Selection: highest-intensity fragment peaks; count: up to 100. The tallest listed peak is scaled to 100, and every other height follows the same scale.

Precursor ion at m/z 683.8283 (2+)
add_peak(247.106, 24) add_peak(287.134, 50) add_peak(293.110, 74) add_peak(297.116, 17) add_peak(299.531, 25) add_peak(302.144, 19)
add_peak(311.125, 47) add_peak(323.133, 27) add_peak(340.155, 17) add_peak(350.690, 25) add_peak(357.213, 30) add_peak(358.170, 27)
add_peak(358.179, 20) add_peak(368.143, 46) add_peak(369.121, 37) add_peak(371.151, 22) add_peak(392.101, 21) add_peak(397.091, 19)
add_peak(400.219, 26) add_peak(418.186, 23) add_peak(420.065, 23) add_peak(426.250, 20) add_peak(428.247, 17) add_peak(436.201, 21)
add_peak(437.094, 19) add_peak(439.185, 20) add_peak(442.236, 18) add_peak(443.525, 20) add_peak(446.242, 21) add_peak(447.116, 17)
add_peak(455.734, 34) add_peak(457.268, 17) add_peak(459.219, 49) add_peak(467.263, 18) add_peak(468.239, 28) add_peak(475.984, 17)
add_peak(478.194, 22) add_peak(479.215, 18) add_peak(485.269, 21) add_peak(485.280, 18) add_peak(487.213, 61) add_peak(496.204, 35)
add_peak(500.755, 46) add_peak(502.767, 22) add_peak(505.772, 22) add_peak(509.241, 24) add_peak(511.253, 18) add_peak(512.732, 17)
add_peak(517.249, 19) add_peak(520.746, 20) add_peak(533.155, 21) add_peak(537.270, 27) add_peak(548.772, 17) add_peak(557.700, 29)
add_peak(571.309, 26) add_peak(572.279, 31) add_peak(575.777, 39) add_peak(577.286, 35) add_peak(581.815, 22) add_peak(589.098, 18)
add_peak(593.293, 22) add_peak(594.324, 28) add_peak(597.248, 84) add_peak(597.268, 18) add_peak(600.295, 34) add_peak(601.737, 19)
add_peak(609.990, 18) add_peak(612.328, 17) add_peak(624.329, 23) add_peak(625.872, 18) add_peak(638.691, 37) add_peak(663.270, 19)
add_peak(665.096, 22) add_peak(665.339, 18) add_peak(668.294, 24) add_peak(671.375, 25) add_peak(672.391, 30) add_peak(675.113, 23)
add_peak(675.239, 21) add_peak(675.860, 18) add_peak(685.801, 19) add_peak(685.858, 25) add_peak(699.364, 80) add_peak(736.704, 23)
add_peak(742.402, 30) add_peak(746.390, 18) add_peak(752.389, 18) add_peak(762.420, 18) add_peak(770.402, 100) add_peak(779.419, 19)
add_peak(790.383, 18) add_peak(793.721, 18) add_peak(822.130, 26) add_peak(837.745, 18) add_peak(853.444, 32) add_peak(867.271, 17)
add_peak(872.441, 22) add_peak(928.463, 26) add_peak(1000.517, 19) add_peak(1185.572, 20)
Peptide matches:
- DKIQDVATGAGEY: 99%
Modified residues: none
Mass error: +0.6 ppm
Share of listed intensity explained: 34%
Source protein: Embryonic protein DC-8-like (LOC101509550, A0A1S2YPX2)
Location: 372-384
Protein's organism: Cicer arietinum
Specificity: one end was not made by the enzyme
Stretches of unproven order: D1-I3
Ion assignments:
| m/z | ion |
|---|---|
| 311.125 | y2 |
| 368.143 | y3 |
| 439.185 | y4 |
| 496.204 | y5 |
| 597.248 | y6 |
| 668.294 | y7 |
| 357.213 | b3 |
| 485.269 | b4 |
| 600.295 | b5 |
| 699.364 | b6 |
| 770.402 | b7 |
| 928.463 | b9 |
| 1185.572 | b12 |
| 593.293 | b12(2+) |
| 293.110 | y2-H2O |
| 478.194 | y5-H2O |
| 467.263 | b4-H2O |
| 468.239 | b4-NH3 |
| 752.389 | b7-H2O |
| 853.444 | b8-H2O |
| 455.734 | b9-H2O(2+) |
| 671.375 | a6 |
| 742.402 | a7 |
| 287.134 | TGAG internal |

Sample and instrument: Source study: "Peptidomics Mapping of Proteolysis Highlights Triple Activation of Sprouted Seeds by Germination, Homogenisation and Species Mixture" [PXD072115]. MS/MS acquired on timsTOF Pro.